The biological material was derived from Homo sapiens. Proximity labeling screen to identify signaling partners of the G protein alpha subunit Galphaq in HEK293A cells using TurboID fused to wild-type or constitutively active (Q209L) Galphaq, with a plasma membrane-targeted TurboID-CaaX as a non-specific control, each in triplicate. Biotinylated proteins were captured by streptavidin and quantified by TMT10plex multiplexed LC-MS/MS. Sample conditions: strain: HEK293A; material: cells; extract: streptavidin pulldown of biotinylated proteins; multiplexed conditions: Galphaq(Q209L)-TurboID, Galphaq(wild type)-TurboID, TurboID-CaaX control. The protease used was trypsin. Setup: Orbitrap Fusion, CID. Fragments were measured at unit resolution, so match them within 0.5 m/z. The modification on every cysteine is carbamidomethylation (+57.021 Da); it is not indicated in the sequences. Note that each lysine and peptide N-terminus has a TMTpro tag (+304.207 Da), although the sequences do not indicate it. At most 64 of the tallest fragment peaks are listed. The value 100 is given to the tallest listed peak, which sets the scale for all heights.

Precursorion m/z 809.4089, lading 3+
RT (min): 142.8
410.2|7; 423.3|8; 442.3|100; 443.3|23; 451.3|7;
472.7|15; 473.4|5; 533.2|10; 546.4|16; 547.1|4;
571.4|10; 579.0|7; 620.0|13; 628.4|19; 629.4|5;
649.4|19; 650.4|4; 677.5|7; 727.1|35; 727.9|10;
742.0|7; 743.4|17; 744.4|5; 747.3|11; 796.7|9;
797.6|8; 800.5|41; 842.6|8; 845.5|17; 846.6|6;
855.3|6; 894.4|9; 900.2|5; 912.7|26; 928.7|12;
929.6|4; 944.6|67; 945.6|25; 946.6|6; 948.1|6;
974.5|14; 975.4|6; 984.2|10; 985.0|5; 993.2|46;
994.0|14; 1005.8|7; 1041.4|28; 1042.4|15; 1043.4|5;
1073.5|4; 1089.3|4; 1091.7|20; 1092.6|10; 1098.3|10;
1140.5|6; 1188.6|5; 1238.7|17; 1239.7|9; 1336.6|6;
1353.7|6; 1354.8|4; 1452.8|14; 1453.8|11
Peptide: ETNPVVFFDVCADGEPLGR
ID confidence: very strong
Mods: only the fixed ones; Formula: C101[13C]7H165N25[15N]2O34S; Monoisotopic mass: 2425.1909 Da; Precursor mass error: +5.8 ppm; Explained intensity: 72%; Cleavages seen: 13 of 18; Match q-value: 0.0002; Organism: Homo sapiens; Neutral mass: 2425.205 Da; Order taken from the database: E1-N3, P4-V5, C11-A12, G18-R19
Labelled peaks: b5^2+ 423.3 | y4 442.3 | y4 isotope 443.3 | b7^2+ 546.4 | y5 571.4 | b8^2+ 620.0 | y6 628.4 | y6 isotope 629.4 | b3 649.4 | b3 isotope 650.4 | b9^2+ 677.5 | b10^2+ 727.1 | y13^2+ 742.0 | y7 743.4 | y7 isotope 744.4 | b12^2+ 842.6 | b5 845.5 | b5 isotope 846.6 | b13^2+ 900.2 | b14^2+ 928.7 | b6 944.6 | b6 isotope 945.6 | y9 974.5 | y9 isotope 975.4 | b15-H2O^2+ 984.2 | b15^2+ 993.2 | b16^2+ 1041.4 | y10 1073.5 | b17-H2O^2+ 1089.3 | b7 1091.7 | b7 isotope 1092.6 | b17^2+ 1098.3 | y11 1188.6 | b8 1238.7 | b8 isotope 1239.7 | b9 1353.7 | b9 isotope 1354.8 | b10 1452.8 | b10 isotope 1453.8